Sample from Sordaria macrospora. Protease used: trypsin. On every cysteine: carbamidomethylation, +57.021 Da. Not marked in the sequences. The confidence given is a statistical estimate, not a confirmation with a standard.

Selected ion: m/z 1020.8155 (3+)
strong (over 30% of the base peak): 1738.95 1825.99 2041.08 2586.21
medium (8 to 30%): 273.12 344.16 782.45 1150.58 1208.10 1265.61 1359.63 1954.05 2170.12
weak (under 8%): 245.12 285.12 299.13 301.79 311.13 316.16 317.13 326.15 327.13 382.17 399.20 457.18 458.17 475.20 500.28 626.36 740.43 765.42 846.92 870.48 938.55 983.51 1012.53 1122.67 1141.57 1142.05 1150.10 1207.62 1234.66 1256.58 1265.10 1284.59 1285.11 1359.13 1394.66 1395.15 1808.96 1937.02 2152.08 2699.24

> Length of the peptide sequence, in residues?
A total of 28 residues.

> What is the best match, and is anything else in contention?
SANAMGDDEESQSPYNIEALRPPLNVSR
Match confidence: 0.99

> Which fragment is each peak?
m/z 782.45: y7
m/z 938.55: y8
m/z 1122.67: y10
m/z 626.36: y11^2+
m/z 1738.95: y15
m/z 1825.99: y16
m/z 1954.05: y17
m/z 2041.08: y18
m/z 2170.12: y19
m/z 1150.10: y20^2+
m/z 1265.10: y22^2+
m/z 1359.13: y24^2+
m/z 1394.66: y25^2+
m/z 273.12: b3
m/z 344.16: b4
m/z 475.20: b5
m/z 2586.21: b24
m/z 765.42: y7-NH3
m/z 1808.96: y16-NH3
m/z 1937.02: y17-NH3
m/z 1012.53: y18-NH3^2+
m/z 2152.08: y19-H2O
m/z 1141.57: y20-NH3^2+
m/z 1256.58: y22-NH3^2+
m/z 1285.11: y23-NH3^2+
m/z 2699.24: y24-H2O
m/z 326.15: b4-H2O
m/z 327.13: b4-NH3
m/z 457.18: b5-H2O
m/z 458.17: b5-NH3
m/z 1284.59: b24-H2O^2+
m/z 245.12: a3
m/z 316.16: a4
m/z 317.13: int(NAM)
m/z 1265.61: y22^2+ iso1
m/z 1359.63: y24^2+ iso1

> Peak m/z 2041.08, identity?
m/z 2041.08 is assigned as y18, that is, the last 18 residues (SQSPYNIEALRPPLNVSR), charge 1+.

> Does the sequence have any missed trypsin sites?
Zero missed sites.

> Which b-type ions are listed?
b3, b4, b5 and b24.